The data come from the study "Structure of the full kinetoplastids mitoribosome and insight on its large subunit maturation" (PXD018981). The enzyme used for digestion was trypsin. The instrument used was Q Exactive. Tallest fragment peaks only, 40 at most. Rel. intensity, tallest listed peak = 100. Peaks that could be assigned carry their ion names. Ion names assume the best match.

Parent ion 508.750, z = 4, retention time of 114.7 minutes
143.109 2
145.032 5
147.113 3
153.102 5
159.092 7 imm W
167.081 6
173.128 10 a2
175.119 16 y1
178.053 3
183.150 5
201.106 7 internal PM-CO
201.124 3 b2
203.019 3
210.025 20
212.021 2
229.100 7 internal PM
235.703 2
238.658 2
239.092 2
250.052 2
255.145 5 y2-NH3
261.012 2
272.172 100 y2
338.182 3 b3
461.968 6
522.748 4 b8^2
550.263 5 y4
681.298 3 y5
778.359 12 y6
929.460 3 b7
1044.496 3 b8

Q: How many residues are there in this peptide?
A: 16 amino acid residues.

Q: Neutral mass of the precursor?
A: Neutral mass: 2030.971 Da; formula: (m/z − 1.00728) × 4.

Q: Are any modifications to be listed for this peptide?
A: The answer is no.

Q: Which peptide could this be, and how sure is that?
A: {"SLHKYNWDPLPMYDPR": "high, 99%"}